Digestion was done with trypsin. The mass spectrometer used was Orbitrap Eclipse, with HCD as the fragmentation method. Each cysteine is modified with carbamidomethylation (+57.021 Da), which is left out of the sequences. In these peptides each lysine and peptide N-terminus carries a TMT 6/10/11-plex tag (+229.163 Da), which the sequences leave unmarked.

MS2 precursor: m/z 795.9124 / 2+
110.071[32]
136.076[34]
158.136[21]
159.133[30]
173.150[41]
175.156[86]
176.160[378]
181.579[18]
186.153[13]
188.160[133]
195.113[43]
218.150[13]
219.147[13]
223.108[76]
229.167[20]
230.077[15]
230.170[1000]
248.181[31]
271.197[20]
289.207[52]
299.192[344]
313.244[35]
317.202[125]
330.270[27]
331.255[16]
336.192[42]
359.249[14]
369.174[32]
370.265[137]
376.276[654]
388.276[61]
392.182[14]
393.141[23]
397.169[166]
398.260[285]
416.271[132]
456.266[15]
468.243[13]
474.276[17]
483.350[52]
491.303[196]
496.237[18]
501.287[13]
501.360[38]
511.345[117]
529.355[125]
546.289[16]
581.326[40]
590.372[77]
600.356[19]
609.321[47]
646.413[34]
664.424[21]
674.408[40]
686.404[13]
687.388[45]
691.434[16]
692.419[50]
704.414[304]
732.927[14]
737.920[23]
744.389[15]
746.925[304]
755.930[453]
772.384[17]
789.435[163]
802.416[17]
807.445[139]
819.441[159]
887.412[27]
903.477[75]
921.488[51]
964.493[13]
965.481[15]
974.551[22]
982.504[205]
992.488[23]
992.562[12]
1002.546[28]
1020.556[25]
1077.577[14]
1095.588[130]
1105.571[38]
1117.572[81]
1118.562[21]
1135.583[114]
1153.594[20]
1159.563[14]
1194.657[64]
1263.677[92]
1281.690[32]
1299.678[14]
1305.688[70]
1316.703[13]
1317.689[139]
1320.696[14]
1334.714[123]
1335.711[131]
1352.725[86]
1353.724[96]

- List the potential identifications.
  S(+79.97)VLYDNVDK
Match confidence: 0.99

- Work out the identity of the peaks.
  intact tag 230.170, y1 376.276, y4 704.414, prec-H3PO4²⁺ 746.925, b2-H3PO4 398.260, y6 982.504, y2 491.303, b1 397.169, b5-H3PO4 789.435, y5 819.441, y7 1095.588, b3-H3PO4 511.345, b8-H3PO4 1117.572, y3 590.372, b6-H3PO4 903.477, y8 1194.657, b3 609.321, y4-NH3 687.388, b4-H3PO4 674.408, a3 581.326, immonium Y 136.076, a1 369.174, b7-H3PO4 1002.546, b5 887.412, internal YDN 393.141, b2 496.237, y2-NH3 474.276, y5-NH3 802.416, b4 772.384, a4 744.389, y6-NH3 965.481, y1-NH3 359.249, y7-H2O 1077.577, internal LYD 392.182, a2 468.243, y6-H2O 964.493, y4-H2O 686.404

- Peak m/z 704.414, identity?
  You are looking at y4 at m/z 704.414, which corresponds to the last 4 residues (NVDK), charge 1+.

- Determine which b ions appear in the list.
  b1, b2, b3, b4 and b5.

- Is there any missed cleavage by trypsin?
  Zero.